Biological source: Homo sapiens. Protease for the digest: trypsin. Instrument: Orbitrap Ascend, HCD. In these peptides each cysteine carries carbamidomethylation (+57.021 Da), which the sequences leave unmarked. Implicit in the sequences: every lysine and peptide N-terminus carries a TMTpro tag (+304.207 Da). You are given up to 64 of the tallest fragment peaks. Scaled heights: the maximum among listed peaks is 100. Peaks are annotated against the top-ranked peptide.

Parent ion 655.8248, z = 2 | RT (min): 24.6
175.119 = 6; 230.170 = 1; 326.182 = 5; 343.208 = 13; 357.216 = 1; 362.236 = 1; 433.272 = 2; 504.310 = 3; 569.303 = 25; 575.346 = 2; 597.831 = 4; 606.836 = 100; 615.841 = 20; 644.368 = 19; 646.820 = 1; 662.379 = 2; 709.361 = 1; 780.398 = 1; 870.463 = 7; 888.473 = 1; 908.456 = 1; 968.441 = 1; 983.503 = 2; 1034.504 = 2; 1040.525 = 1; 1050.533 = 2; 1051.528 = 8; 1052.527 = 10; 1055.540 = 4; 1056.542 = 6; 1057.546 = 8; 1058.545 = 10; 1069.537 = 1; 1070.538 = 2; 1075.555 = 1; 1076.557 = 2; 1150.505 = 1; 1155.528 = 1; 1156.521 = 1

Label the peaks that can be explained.
- 175.119: y1+
- 343.208: y3+
- 569.303: y5+
- 362.236: b1+
- 433.272: b2+
- 504.310: b3+
- 575.346: b4+
- 968.441: b7+
- 326.182: y3-NH3+
- 709.361: y7-H3PO4+
- 780.398: y8-H3PO4+
- 644.368: b5-H3PO4+
- 870.463: b7-H3PO4+
- 606.836: p-H3PO4++
- 646.820: p-H2O++

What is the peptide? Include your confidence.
{"GAAAS[Phospho]PEPAR": 0.99}